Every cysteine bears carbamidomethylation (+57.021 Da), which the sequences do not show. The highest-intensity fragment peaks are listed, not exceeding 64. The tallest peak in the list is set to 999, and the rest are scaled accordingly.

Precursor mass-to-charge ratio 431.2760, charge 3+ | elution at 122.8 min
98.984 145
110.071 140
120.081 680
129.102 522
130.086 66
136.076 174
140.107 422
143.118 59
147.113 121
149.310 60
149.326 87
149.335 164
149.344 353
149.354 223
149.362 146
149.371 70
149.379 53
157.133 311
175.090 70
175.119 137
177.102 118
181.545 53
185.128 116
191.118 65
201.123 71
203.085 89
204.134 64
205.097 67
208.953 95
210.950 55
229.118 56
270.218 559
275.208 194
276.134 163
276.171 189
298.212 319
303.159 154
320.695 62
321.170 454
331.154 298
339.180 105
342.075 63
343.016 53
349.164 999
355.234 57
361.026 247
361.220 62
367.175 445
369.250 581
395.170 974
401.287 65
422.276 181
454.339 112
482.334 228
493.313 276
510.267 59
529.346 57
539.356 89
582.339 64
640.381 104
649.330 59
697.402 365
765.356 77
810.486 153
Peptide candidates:
* K(+56.03)IAILGFAFKK [85%]
Mods: propionylation on K1 | Calculated monoisotopic mass: 1290.8064 Da | Precursor mass error: -0.2 ppm | Intensity explained: 41% | Bonds covered: 9 of 10 | Protein: UDP-glucose 6-dehydrogenase (UGDH, O60701) | Location: 330-340 | Residues whose order the peaks leave open: K1-I2
Annotation: {"120.081": "F immonium", "369.250": "b3", "270.218": "a2", "129.102": "y1-H2O", "697.402": "y6", "298.212": "b2", "157.133": "a1", "493.313": "y4", "482.334": "b4", "275.208": "y2", "422.276": "y3", "276.134": "int(GFA)", "810.486": "y7", "147.113": "y1", "185.128": "b3++", "454.339": "a4", "640.381": "y5", "130.086": "y1-NH3", "320.695": "y5++", "355.234": "int(AILG)"}

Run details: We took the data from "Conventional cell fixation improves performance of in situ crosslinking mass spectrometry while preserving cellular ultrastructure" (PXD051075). The study's record names Escherichia coli and Homo sapiens. Sample conditions: strain: A549; material: cells; treatment: no fixation; dose: 1 mM labeling reagent; time: 30 min labeling; medium: Ham's F-12K with 10% FBS. Cleavage enzyme: trypsin. Spectra from Orbitrap Eclipse, fragmentation method HCD.